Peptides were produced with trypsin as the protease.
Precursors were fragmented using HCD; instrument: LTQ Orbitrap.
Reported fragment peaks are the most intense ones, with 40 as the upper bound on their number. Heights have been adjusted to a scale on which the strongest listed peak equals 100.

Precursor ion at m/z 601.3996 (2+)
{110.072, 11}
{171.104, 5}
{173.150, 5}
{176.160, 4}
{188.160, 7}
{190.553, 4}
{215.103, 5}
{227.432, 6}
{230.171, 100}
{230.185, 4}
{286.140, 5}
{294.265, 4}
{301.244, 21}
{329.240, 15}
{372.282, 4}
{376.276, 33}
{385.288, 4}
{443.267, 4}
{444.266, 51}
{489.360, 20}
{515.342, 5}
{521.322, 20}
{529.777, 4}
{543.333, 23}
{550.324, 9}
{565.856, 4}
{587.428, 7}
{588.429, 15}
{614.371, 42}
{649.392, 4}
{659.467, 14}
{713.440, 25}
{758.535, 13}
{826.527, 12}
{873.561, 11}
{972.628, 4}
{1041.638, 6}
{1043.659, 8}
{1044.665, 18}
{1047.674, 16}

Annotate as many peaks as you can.
215.103 int(DV), 230.171 whole tag, 286.140 int(DVA), 301.244 a1, 329.240 b1, 376.276 y1, 444.266 b2, 489.360 y2, 515.342 a3, 543.333 b3, 588.429 y3, 614.371 b4, 659.467 y4, 713.440 b5, 758.535 y5, 826.527 b6, 873.561 y6

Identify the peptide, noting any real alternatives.
(+229.16)-VDVAVLK(+229.16), 0.99

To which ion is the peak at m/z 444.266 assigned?
m/z 444.266 is due to b2, that is, the first 2 residues (VD), charge 1+.

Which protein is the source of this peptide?
Eukaryotic translation initiation factor 4 gamma 1 (EIF4G1, Q04637), residues 1499 to 1505.

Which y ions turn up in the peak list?
y1, y2, y3, y4, y5 and y6.

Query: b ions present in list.
b1, b2, b3, b4, b5 and b6.